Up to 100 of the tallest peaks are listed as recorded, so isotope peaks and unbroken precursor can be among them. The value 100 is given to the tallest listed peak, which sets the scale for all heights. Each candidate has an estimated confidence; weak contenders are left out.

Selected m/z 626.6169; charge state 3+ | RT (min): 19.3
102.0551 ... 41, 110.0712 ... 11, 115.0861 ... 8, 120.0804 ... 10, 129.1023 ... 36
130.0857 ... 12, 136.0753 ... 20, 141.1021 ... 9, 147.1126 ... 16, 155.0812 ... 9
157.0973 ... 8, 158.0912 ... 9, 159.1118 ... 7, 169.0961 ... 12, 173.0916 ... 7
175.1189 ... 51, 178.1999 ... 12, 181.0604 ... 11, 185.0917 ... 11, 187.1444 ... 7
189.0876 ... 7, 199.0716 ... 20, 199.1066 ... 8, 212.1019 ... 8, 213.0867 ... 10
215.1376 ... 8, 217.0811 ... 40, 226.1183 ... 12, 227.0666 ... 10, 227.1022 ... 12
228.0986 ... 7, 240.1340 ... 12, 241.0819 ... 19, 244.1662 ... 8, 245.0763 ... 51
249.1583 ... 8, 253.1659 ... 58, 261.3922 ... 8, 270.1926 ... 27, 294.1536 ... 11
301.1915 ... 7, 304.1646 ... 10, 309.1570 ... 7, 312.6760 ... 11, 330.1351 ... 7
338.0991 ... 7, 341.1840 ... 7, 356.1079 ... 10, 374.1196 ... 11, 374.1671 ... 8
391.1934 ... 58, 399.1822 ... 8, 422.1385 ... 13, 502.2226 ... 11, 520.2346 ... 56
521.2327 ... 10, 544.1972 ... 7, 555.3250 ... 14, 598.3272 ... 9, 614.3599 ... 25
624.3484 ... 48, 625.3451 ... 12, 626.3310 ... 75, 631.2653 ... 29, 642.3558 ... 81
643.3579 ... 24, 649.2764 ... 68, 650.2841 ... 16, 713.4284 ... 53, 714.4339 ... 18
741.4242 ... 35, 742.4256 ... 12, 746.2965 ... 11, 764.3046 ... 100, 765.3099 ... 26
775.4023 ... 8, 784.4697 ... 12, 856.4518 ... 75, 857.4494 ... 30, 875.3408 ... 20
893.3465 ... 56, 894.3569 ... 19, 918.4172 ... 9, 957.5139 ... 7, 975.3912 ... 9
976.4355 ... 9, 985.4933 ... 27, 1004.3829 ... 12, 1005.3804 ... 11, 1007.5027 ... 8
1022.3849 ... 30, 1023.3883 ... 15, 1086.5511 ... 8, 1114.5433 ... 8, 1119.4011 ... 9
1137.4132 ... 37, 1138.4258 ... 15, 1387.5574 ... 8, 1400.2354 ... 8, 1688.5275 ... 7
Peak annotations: 764.30 -> y6, 642.36 -> b6, 856.45 -> b8, 649.28 -> y5, 391.19 -> y3, 253.17 -> b2-NH3, 893.35 -> y7, 520.23 -> y4, 713.43 -> a7, 175.12 -> y1, 245.08 -> int. DE, 624.35 -> b6-H2O, 102.06 -> immonium E, 217.08 -> int. ES, 1137.41 -> y9, 741.42 -> b7, 1022.38 -> y8, 857.45 -> b8 13C, 631.27 -> y5-H2O, 985.49 -> b9, 270.19 -> b2, 765.31 -> y6 13C, 614.36 -> a6, 643.36 -> b6 13C, 875.34 -> y7-H2O, 199.07 -> int. ES-H2O, 894.36 -> y7 13C, 714.43 -> a7 13C, 650.28 -> y5 13C, 1138.43 -> y9 13C, 1023.39 -> y8 13C, 555.33 -> b5, 1004.38 -> y8-H2O, 742.43 -> b7 13C, 312.68 -> b6-H2O++, 374.12 -> int. DEE, 1005.38 -> y8-H2O 13C, 185.09 -> int. PS, 746.30 -> y6-H2O, 502.22 -> y4-H2O, 227.07 -> int. DE-H2O, 304.16 -> y2, 356.11 -> int. DEE-H2O, 158.09 -> y1-NH3, 1119.40 -> y9-H2O, 1114.54 -> b10, 157.10 -> int. PS-CO, 374.17 -> y3-NH3, 189.09 -> int. ST
Proposed sequence: LRPSTSVDEEDEESER [0.99]
Mods: none
Molecular formula: C74H120N22O35
Matched intensity: 71%
Bond coverage: 12 of 15

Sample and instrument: For these spectra the fragmentation method was HCD. Origin: chemical peptide synthesis.